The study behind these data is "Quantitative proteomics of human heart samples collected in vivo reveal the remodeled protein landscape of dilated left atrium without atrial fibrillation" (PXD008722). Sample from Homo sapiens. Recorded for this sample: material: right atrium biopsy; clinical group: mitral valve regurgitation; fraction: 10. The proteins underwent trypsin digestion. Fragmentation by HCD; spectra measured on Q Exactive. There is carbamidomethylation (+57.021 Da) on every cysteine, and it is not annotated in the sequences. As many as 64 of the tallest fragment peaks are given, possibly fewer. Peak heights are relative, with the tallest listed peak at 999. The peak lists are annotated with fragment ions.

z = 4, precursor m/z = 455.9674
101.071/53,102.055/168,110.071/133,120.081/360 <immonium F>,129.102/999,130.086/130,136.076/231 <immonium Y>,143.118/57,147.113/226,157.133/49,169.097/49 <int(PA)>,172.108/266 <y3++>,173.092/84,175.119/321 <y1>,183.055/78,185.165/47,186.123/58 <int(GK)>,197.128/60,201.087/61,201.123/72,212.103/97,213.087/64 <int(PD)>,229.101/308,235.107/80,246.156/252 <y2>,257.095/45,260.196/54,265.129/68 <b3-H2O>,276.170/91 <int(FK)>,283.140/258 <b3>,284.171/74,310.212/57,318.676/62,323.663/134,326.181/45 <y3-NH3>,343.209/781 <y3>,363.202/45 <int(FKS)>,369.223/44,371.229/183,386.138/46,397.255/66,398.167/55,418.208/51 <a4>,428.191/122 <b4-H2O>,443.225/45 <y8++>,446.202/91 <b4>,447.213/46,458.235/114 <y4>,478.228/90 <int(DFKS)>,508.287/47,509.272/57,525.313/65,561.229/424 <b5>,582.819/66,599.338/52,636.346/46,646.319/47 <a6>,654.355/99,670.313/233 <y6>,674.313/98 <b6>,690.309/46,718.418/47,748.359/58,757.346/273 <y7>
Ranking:
1) N(-nh3)GKYDLDFKSPDDPAR | 70%
2) something unlisted | 30%
Observed mass: 1819.840 Da